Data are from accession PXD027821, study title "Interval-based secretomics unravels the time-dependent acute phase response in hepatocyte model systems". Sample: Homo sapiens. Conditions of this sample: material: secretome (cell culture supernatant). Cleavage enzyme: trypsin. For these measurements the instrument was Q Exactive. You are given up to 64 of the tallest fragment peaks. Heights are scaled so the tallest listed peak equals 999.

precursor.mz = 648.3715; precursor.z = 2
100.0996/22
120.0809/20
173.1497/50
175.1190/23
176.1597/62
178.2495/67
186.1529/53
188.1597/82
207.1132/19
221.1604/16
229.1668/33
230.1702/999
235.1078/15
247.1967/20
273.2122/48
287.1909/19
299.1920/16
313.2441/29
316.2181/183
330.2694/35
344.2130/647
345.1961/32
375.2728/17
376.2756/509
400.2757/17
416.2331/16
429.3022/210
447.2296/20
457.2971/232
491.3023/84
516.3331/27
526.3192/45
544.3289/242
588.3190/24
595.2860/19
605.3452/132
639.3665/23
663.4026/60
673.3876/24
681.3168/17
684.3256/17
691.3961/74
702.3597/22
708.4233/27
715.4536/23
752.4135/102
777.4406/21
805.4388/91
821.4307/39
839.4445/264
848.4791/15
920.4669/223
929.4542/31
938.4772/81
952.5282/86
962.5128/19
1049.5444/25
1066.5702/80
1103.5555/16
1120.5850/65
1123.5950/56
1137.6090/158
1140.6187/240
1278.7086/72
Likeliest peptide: (+229.16)-NISFNDK(+229.16)
How sure: 99%
Theoretical neutral mass: 1294.7287 Da
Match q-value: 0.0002
Measured neutral mass: 1294.728 Da
Annotated peaks:
100.0996/22 "n/a"
120.0809/20 "immonium F"
173.1497/50 "n/a"
175.1190/23 "n/a"
176.1597/62 "n/a"
178.2495/67 "n/a"
186.1529/53 "n/a"
188.1597/82 "n/a"
207.1132/19 "SF-CO internal"
221.1604/16 "n/a"
229.1668/33 "n/a"
230.1702/999 "tag ion"
235.1078/15 "SF internal"
247.1967/20 "n/a"
273.2122/48 "n/a"
287.1909/19 "n/a"
299.1920/16 "n/a"
313.2441/29 "n/a"
316.2181/183 "a1"
330.2694/35 "n/a"
344.2130/647 "b1"
345.1961/32 "n/a"
375.2728/17 "n/a"
376.2756/509 "y1"
400.2757/17 "n/a"
416.2331/16 "n/a"
429.3022/210 "a2"
447.2296/20 "n/a"
457.2971/232 "b2"
491.3023/84 "y2"
516.3331/27 "a3"
526.3192/45 "b3-H2O"
544.3289/242 "b3"
588.3190/24 "y3-NH3"
595.2860/19 "n/a"
605.3452/132 "y3"
639.3665/23 "prec-H2O++"
663.4026/60 "a4"
673.3876/24 "b4-H2O"
681.3168/17 "n/a"
684.3256/17 "n/a"
691.3961/74 "b4"
702.3597/22 "n/a"
708.4233/27 "n/a"
715.4536/23 "n/a"
752.4135/102 "y4"
777.4406/21 "a5"
805.4388/91 "b5"
821.4307/39 "y5-H2O"
839.4445/264 "y5"
848.4791/15 "n/a"
920.4669/223 "b6"
929.4542/31 "n/a"
938.4772/81 "n/a"
952.5282/86 "y6"
962.5128/19 "n/a"
1049.5444/25 "n/a"
1066.5702/80 "n/a"
1103.5555/16 "n/a"
1120.5850/65 "n/a"
1123.5950/56 "n/a"
1137.6090/158 "n/a"
1140.6187/240 "n/a"
1278.7086/72 "n/a"